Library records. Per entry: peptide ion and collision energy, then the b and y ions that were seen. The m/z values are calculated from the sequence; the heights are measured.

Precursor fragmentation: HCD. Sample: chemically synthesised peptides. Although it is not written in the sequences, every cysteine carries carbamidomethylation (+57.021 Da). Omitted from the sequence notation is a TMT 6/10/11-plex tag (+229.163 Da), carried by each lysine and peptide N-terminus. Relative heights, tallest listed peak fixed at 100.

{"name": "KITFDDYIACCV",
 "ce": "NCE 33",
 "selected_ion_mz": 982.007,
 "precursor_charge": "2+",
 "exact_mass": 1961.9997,
 "peak_list": [[278.117,42,"y2"],[438.148,21,"y3"],[509.185,4,"y4"],[587.428,11,"b1"],[589.845,98,"b6^2"],[671.376,100,"b7^2"],[700.512,7,"b2"],[727.918,56,"b8^2"],[763.437,47,"b9^2"],[801.560,4,"b3"],[843.452,7,"b10^2"],[923.468,3,"b11^2"],[948.628,2,"b4"],[1063.655,8,"b5"],[1178.682,23,"b6"],[1341.745,17,"b7"],[1454.830,12,"b8"],[1525.867,7,"b9"]]}

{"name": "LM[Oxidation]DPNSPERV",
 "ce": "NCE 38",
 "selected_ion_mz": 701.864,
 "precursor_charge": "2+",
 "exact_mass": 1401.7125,
 "peak_list": [[274.187,9,"y2"],[343.254,13,"b1"],[490.290,2,"b2"],[500.283,4,"y4"],[587.315,3,"y5"],[605.317,29,"b3"],[643.324,2,"b9^2"],[702.369,38,"b4"],[798.410,100,"y7"],[816.412,2,"b5"],[903.444,3,"b6"],[913.437,2,"y8"],[1060.473,1,"y9"]]}

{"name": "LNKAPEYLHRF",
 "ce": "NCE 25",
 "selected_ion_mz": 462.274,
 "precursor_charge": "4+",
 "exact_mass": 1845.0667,
 "peak_list": [[166.086,2,"y1"],[230.127,9,"y3^2"],[286.669,9,"y4^2"],[322.187,4,"y2"],[343.254,3,"b1"],[368.200,15,"y5^2"],[407.781,52,"b3^2"],[443.300,100,"b4^2"],[457.297,2,"b2"],[459.246,52,"y3"],[481.248,16,"y7^2"],[556.347,76,"b6^2"],[561.003,3,"b10^3"],[572.330,21,"y4"],[637.879,30,"b7^2"],[694.421,4,"b8^2"],[735.394,13,"y5"],[864.436,3,"y6"],[961.489,5,"y7"]]}

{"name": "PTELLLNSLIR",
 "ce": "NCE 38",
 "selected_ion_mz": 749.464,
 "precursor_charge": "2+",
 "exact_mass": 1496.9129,
 "peak_list": [[175.119,100,"y1"],[288.203,10,"y2"],[327.223,2,"b1"],[401.287,8,"y3"],[428.271,16,"b2"],[488.319,10,"y4"],[557.313,42,"b3"],[602.362,11,"y5"],[670.397,41,"b4"],[715.446,14,"y6"],[783.481,56,"b5"],[828.530,16,"y7"],[896.565,26,"b6"],[941.614,22,"y8"],[1010.608,12,"b7"],[1070.657,10,"y9"],[1097.640,14,"b8"],[1171.704,11,"y10"],[1210.724,6,"b9"],[1323.808,14,"b10"]]}